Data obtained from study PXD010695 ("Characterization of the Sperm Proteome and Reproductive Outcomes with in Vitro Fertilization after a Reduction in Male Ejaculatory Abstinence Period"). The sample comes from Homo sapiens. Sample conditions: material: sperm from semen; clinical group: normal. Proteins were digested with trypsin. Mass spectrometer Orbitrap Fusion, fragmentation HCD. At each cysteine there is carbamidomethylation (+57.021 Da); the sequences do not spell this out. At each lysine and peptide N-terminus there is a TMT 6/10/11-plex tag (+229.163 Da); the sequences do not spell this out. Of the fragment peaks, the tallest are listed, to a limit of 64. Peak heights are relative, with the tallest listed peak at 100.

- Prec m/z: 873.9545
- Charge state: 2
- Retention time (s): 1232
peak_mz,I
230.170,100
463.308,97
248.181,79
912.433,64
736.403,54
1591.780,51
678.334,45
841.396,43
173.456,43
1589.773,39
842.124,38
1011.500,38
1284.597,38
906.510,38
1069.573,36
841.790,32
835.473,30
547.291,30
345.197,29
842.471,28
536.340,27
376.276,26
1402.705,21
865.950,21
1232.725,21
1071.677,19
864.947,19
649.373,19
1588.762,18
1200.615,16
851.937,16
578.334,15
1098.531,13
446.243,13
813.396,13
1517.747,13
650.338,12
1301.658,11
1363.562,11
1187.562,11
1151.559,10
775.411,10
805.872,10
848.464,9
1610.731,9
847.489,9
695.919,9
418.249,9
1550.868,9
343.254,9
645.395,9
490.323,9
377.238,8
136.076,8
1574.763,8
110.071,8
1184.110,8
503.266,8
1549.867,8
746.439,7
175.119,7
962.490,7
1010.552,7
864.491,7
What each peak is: 376.276 [y1 +K], 463.308 [y2 +S], 578.334 [y3 +D], 649.373 [y4 +A], 736.403 [y5 +S], 835.473 [y6 +V], 906.510 [y7 +A], 1069.573 [y8 +Y], 1200.615 [y9 +M], 1301.658 [y10 +T], 1402.705 [y11 +T], 345.197 [b1 +D], 446.243 [b2 +T], 547.291 [b3 +T], 678.334 [b4 +M], 841.396 [b5 +Y], 912.433 [b6 +A], 1011.500 [b7 +V], 1098.531 [b8 +S], 1284.597 [b10 +AD], 1151.559 [b9-H2O], 418.249 [a2], 650.338 [a4], 813.396 [a5], 864.947 [precursor-H2O²⁺], 136.076 [Imm-Y], 230.170 [whole tag]
Ranking:
#1 DTTMYAVSADSK: 0.99
Modifications: only the fixed ones
Mass error: +1.9 ppm
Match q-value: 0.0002
Species: Homo sapiens